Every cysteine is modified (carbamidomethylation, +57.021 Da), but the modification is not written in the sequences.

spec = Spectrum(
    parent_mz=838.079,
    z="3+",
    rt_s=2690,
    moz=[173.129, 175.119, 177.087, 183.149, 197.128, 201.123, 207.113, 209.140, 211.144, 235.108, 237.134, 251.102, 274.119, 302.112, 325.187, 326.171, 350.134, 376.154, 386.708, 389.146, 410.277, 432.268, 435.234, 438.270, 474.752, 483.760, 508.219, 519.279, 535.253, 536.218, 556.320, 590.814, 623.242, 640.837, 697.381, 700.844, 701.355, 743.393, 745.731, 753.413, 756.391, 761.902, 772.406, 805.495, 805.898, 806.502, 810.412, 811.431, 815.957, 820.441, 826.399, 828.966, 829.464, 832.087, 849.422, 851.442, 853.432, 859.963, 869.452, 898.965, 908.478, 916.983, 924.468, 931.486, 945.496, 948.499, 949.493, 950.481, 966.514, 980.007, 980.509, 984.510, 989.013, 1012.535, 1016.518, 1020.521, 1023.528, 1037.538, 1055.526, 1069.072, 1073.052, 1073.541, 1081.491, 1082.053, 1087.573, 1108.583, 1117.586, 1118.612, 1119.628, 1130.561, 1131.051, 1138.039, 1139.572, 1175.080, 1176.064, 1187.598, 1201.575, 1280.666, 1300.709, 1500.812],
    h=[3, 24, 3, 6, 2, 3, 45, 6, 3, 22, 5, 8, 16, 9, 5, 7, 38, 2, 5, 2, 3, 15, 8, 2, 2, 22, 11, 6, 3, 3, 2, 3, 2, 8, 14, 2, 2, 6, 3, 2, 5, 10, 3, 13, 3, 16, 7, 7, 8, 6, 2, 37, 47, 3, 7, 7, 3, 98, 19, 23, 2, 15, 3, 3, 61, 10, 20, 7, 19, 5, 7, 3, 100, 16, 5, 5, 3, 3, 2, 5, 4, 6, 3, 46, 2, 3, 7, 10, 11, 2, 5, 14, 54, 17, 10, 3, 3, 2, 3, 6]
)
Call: YADWSGNPVEITAAAPPPGADTRR, 99%
Modifications: none; Formula: C110H166N32O36; Matched intensity: 69%; Bond coverage: 18 of 23; Source protein: Formyl-CoA transferase (FRAAL3522, Q0RJZ5); Taxon: Frankia alni; Observed mass: 2511.215 Da
Peak labels: 175.119 (y1), 197.128 (internal-PV), 207.113 (a2), 235.108 (b2), 274.119 (internal-WS), 302.112 (internal-DW), 326.171 (internal-PVE), 350.134 (b3), 386.708 (y7++), 389.146 (internal-DWS), 432.268 (y3), 435.234 (y8++), 474.752 (y9-H2O++), 483.760 (y9++), 508.219 (a4), 519.279 (y10++), 535.253 (internal-PPPGAD), 536.218 (b4), 623.242 (b5), 640.837 (y13++), 697.381 (y14++), 761.902 (y15++), 772.406 (y7), 811.431 (y16++), 832.087 (precursor-H2O+++), 851.442 (y8-H2O), 859.963 (y17++), 869.452 (y8), 908.478 (y18-NH3++), 916.983 (y18++), 945.496 (y19++), 948.499 (y9-H2O), 949.493 (y9-NH3), 966.514 (y9), 980.007 (y20-H2O++), 980.509 (y20-NH3++), 989.013 (y20++), 1020.521 (y10-NH3), 1037.538 (y10), 1073.052 (y21-H2O++), 1073.541 (y21-NH3++), 1082.053 (y21++), 1108.583 (y11), 1130.561 (y22-H2O++), 1131.051 (y22-NH3++), 1139.572 (y22++), 1175.080 (y23++), 1280.666 (y13)

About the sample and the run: Biological source: Frankia alni ACN14a. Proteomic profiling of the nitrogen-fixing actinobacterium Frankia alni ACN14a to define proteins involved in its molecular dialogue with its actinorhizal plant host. Sample conditions: strain: ACN14a. Proteins were cut into peptides with trypsin. Acquired on Q Exactive.